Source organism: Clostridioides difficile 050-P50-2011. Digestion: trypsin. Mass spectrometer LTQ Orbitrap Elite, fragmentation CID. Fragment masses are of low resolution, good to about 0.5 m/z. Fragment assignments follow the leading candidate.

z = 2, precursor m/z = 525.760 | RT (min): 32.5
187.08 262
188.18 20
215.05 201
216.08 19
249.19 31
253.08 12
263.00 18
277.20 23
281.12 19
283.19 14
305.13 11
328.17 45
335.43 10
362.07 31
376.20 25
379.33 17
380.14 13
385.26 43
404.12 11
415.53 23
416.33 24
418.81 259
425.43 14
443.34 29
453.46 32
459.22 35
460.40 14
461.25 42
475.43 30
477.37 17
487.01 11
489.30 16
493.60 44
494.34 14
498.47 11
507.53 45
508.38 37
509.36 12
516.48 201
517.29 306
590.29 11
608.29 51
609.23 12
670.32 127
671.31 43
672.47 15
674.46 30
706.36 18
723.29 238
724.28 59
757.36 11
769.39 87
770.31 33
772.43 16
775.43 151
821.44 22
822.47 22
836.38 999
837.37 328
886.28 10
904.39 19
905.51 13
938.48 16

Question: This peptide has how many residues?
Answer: The peptide is 10 residues long.

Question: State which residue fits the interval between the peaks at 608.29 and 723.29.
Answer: The spacing of 115.00 matches aspartate (D), whose residue mass is 115.03.

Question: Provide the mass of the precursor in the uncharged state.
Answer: 1049.505 Da [(m/z − 1.00728) × 2].

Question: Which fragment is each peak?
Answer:
y8 836.38
y8 M+1 837.37
a2 187.08
y8(2+) 418.81
y7 723.29
b2 215.05
precursor-H2O(2+) 516.48
b8 775.43
y7 M+1 724.28
y6 608.29
b3 328.17
y5 461.25
y7(2+) 362.07
y9(2+) 475.43
b4 443.34
y6 M+1 609.23

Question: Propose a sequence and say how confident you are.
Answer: {"TILDM[+15.9949]GGAEK": "firm"}

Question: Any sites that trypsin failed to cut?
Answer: No.

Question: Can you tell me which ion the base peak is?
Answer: The m/z 836.38 peak is y8, meaning the last 8 residues (LDMGGAEK), charge 1+.

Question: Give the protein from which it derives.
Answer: DNA translocase FtsK (KRQ00_000517, A0A9P3U0Q1), residues 659 to 668; the same sequence is also encoded elsewhere (other genes: 2).